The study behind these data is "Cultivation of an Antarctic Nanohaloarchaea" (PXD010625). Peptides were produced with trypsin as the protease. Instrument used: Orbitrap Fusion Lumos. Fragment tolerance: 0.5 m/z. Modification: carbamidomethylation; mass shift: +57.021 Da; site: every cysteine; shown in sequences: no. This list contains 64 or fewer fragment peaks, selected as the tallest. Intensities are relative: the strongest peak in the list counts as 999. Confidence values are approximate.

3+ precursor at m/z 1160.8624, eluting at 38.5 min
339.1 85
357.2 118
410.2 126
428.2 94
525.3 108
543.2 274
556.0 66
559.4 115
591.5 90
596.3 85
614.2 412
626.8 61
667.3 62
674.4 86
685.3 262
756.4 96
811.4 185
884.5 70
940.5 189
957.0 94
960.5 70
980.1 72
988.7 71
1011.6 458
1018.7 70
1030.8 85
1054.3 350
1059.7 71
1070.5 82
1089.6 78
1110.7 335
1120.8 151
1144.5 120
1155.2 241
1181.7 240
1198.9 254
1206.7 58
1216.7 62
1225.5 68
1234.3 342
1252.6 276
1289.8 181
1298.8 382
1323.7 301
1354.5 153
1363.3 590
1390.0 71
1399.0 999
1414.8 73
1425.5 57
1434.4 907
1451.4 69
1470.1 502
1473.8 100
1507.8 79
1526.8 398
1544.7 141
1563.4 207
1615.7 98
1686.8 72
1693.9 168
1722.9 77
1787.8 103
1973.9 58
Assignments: 1399.0: y(28)^2, 1434.4: y(29)^2, 1363.3: y(27)^2, 1470.1: y(30)^2, 1011.6: y(9), 614.2: b(7), 1298.8: y(26)^2, 1054.3: y(21)^2, 1234.3: y(25)^2, 1110.7: y(10), 1323.7: y(13), 1252.6: y(12), 543.2: b(6), 685.3: b(8), 1198.9: y(24)^2, 1181.7: y(11), 940.5: y(8) or y(19)^2, 811.4: y(7), 1289.8: y(26)-H2O^2, 1693.9: y(17), 410.2: b(5)-H2O, 1144.5: a(13), 357.2: b(4), 559.4: y(5), 525.3: b(6)-H2O, 1787.8: b(19), 756.4: b(9), 428.2: b(5), 591.5: y(11)^2, 674.4: y(6), 339.1: b(4)-H2O, 596.3: b(7)-H2O, 1507.8: y(15), 556.0: y(10)^2, 667.3: b(8)-H2O, 626.8: y(12)^2, 1973.9: b(21)
Suggested sequence: TN(-17.03)GTADAAAEEASSDARADGEALAAAVAEHDEALAR (confidence 70%)